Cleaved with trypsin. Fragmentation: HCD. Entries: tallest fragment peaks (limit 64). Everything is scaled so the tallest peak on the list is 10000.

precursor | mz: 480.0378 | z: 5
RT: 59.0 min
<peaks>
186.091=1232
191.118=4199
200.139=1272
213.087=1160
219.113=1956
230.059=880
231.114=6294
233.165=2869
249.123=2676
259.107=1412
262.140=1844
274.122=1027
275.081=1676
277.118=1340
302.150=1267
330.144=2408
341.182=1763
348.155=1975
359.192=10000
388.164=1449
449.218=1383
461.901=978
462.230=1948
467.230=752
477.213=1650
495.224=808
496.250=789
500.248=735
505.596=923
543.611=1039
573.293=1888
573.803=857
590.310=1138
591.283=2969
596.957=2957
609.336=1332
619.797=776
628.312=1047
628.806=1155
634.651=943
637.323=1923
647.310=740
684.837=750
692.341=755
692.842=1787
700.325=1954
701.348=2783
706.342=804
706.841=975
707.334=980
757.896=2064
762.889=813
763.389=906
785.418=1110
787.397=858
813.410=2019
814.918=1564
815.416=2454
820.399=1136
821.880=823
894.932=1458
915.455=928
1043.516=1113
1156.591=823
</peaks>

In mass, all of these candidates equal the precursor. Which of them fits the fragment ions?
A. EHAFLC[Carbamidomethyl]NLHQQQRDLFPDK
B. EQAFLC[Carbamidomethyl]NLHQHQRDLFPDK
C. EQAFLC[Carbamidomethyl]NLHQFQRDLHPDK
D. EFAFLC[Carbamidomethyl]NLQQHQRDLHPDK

Result: D, EFAFLC[Carbamidomethyl]NLQQHQRDLHPDK. Matches among the b and y ions: 4 for A, 2 for B, 4 for C and 17 for D.

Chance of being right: 99%
Marked peaks: 191.118: internal FA-28 | 213.087: internal PD | 219.113: internal FA | 249.123: a2 | 259.107: b2-18 | 262.140: y2 | 274.122: internal LC[Carbamidomethyl] | 275.081: internal C[Carbamidomethyl]N | 277.118: b2 | 330.144: b3-18 | 341.182: y3-18 | 348.155: b3 | 359.192: y3 | 388.164: internal LC[Carbamidomethyl]N | 467.230: a4 | 477.213: b4-18 | 495.224: b4 | 496.250: y4 | 505.596: y12(3+) | 543.611: y13(3+) | 573.293: y9(2+) | 596.957: y14(3+) | 609.336: y5 | 628.312: y10-18(2+) | 628.806: y10-17(2+) | 634.651: y15(3+) | 637.323: y10(2+) | 692.341: y11-18(2+) | 692.842: y11-17(2+) | 701.348: y11(2+) | 707.334: y6-17 | 757.896: y12(2+) | 814.918: y13(2+) | 815.416: y13(2+)+i | 894.932: y14(2+)